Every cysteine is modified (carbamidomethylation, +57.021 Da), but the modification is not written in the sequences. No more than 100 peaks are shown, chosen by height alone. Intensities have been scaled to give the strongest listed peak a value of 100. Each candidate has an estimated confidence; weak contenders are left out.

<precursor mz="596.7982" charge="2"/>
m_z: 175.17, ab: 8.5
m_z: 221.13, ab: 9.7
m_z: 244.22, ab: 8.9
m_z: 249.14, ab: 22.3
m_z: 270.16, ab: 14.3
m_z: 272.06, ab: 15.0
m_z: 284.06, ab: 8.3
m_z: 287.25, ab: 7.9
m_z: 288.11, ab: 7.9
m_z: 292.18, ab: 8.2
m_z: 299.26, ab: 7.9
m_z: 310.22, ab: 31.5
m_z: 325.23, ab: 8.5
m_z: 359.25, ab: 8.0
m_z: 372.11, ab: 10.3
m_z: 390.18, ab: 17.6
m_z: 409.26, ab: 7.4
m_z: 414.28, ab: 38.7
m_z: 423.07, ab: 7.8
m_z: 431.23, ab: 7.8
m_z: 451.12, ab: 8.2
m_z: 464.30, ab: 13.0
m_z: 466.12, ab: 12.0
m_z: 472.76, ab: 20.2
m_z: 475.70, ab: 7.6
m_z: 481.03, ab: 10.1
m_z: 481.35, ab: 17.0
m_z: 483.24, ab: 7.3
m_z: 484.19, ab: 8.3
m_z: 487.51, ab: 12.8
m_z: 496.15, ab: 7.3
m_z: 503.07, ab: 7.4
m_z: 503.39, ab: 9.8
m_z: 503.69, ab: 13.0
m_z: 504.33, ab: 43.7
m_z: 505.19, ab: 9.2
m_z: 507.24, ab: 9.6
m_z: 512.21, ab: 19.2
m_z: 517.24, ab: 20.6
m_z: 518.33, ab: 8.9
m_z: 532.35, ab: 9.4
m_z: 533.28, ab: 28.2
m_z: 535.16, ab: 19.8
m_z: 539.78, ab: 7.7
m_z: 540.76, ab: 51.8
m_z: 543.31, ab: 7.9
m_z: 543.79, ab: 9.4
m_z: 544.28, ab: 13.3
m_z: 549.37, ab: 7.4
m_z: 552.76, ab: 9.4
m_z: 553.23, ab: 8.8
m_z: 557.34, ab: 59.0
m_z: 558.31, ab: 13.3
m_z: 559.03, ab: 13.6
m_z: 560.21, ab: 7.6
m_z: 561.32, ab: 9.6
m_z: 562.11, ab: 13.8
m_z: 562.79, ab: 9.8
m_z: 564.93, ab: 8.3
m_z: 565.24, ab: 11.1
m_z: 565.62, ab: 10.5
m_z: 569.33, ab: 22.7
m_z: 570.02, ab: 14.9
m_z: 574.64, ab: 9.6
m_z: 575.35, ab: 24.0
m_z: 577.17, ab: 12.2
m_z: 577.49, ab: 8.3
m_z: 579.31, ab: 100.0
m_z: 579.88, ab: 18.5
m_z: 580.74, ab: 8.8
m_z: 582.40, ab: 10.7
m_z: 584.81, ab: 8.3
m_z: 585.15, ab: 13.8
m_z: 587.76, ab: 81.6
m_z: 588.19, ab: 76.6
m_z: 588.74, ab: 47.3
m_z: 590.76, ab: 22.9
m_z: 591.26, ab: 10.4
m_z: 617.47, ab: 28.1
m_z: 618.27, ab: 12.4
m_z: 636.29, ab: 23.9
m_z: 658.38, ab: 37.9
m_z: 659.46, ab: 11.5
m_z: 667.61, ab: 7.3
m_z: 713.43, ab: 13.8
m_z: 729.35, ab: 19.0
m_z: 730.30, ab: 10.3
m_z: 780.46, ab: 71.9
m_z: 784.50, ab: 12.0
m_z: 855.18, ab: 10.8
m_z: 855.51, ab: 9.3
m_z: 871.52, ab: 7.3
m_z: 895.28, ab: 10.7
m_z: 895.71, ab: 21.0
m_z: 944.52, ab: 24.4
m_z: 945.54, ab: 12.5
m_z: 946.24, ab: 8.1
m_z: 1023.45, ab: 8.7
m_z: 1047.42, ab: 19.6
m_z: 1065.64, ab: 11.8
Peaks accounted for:
- y1, 175.17
- a2, 221.13
- b2, 249.14
- y2, 272.06
- y3, 359.25
- b4, 464.30
- y9^2, 472.76
- b5-H2O, 517.24
- b5-H2O 13C, 518.33
- y5, 557.34
- y5 13C, 558.31
- prec-H2O^2, 587.76
- b6, 636.29
- y6, 658.38
- y6 13C, 659.46
- y7, 729.35
- y7 13C, 730.30
- y9, 944.52
- y9 13C, 945.54
Best match: TFSQATPTSPR - 0.99
Formula: C51H81N15O18
Calculated mass: 1191.5884 Da
Precursor mass error: -5.5 ppm
Intensity explained: 24%
Backbone bonds with an ion: 7 of 10
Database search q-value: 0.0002
From protein: Polycystin cation channel PKD1/PKD2 domain-containing protein (AB1Y20_011488, A0AB34IG37)

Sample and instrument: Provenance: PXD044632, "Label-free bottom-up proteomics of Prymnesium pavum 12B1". Sampled organism(s): Prymnesium parvum. Experimental condition: strain: 12B1; material: lyophilized cell pellet; extract: tryptic peptides (urea/SDS lysate). Proteins were cut into peptides with trypsin. Instrument: Orbitrap Fusion, CID. Fragment m/z values are accurate only to about 0.5.